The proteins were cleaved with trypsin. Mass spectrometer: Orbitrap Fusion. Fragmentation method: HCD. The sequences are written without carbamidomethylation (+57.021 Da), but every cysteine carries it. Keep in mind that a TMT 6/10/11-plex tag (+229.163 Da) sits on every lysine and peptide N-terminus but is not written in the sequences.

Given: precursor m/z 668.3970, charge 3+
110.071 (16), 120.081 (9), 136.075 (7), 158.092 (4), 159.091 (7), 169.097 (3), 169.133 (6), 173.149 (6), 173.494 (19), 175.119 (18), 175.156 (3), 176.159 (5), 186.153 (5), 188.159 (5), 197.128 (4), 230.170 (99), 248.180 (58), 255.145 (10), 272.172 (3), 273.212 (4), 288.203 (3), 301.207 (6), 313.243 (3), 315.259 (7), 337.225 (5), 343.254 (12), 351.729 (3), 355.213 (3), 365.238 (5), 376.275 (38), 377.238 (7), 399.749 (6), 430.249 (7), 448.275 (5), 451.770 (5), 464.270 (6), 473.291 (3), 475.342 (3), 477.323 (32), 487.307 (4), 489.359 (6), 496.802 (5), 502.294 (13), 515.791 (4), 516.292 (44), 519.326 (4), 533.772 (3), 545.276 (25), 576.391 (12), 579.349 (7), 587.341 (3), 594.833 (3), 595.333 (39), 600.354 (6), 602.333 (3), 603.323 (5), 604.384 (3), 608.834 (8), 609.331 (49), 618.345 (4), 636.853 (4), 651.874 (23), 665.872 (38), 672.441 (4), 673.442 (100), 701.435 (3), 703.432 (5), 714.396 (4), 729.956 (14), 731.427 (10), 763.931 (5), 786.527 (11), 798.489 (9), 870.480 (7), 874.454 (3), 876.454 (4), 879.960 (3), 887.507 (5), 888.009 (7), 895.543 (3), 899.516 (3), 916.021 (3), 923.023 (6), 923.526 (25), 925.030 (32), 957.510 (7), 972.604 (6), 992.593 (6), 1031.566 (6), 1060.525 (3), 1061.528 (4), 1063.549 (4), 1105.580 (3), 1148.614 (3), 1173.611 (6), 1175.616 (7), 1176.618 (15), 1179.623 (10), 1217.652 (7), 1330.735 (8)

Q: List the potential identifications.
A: AEDKEWLPVTK
ID confidence: 0.99

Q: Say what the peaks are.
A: 376.275 y1, 477.323 y2, 576.391 y3, 673.442 y4, 337.225 y4^2, 786.527 y5, 972.604 y6, 729.956 y8^2, 301.207 b1, 430.249 b2, 545.276 b3, 451.770 b4^2, 1031.566 b5, 516.292 b5^2, 1217.652 b6, 609.331 b6^2, 1330.735 b7, 665.872 b7^2, 714.396 b8^2, 763.931 b9^2, 273.212 a1, 602.333 int(EDK), 159.091 Imm-W, 230.170 whole tag

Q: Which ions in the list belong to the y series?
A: y1, y2, y3, y4, y5, y6 and y8.